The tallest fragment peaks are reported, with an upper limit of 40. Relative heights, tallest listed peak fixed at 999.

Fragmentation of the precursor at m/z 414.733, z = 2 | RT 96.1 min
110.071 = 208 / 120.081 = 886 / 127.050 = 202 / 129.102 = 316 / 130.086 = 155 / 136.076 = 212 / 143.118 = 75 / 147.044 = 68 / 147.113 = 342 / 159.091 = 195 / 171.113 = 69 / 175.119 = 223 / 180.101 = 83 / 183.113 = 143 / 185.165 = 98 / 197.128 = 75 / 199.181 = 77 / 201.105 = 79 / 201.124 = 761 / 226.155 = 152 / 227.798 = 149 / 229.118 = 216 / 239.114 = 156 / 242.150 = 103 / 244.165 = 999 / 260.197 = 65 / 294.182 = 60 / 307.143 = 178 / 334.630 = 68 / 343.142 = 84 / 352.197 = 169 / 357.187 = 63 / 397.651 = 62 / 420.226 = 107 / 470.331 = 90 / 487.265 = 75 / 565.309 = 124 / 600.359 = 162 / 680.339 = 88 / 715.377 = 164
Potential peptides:
1) LDLGWPK (0.99)
Chemical formula: C40H61N9O10 | Monoisotopic mass: 827.4541 Da | From protein: NHL repeat-containing protein 3 (Nhlrc3, Q8CCH2) | Organism: Mus musculus | Measured neutral mass: 827.451 Da | Stretches of unproven order: G4-W5
Peak annotations:
  129.10 y1-H2O+
  130.09 y1-NH3+
  143.12 internal LG-CO
  147.11 y1+
  159.09 immonium W
  171.11 internal LG
  201.12 a2+
  226.16 y2-H2O+
  229.12 b2+
  244.17 y2+
  487.27 y4+
  715.38 y6+

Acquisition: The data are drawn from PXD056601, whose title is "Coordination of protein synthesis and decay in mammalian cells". Organism of origin: Mus musculus. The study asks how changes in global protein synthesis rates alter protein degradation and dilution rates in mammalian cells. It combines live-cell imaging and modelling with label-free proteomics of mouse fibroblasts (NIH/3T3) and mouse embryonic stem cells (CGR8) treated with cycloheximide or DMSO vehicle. Proteins were subjected to digestion with trypsin. The instrument in this experiment was Orbitrap Exploris 480; ions were fragmented by HCD.